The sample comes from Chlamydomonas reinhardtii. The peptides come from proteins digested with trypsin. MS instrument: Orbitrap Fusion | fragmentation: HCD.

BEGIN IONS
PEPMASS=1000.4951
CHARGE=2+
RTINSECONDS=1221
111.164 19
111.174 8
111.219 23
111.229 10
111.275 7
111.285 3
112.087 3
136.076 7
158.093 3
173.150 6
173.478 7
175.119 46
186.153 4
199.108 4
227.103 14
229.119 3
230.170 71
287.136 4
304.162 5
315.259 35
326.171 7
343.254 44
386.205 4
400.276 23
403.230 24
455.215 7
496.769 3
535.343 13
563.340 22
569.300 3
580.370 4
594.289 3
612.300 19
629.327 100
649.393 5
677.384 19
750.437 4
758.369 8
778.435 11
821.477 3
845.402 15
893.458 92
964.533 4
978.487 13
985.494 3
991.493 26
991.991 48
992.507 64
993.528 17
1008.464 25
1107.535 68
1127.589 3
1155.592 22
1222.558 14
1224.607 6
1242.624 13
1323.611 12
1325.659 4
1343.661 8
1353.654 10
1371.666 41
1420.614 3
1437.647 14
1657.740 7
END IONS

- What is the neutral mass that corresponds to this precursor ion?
  In daltons, 1998.976, from (m/z − 1.00728) × 2.

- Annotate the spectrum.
  y1 +R (175.119), y2 +E (304.162), y3 +V (403.230), y5 +PE (629.327), y6 +E (758.369), y7 +S (845.402), y8 +Y (1008.464), y9 +V (1107.535), y10 +D (1222.558), y11 +T (1323.611), y12 +N (1437.647), y14 +GY (1657.740), b1 +(+229.16)-I (343.254), b2 +G (400.276), b3 +Y (563.340), b4 +N (677.384), b5 +T (778.435), b6 +D (893.458), b8 +VY (1155.592), b9 +S (1242.624), b10 +E (1371.666), y1-NH3 (158.093), y2-NH3 (287.136), y3-NH3 (386.205), y5-NH3 (612.300), y12-NH3 (1420.614), b9-H2O (1224.607), b10-H2O (1353.654), a1 (315.259), a3 (535.343), a5 (750.437), a8 (1127.589), parent-H2O^2 (991.493), parent-NH3^2 (991.991), int EP-CO (199.108), int EP (227.103), int EV (229.119), int PEV (326.171), int EPEV (455.215), imm(R-NH3) (112.087), imm(Y) (136.076), tag ion (230.170)

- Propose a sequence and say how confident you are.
  #1 (+229.16)-IGYNTDVYSEPEVER, probability 99%

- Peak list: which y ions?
  y1, y2, y3, y5, y6, y7, y8, y9, y10, y11, y12 and y14.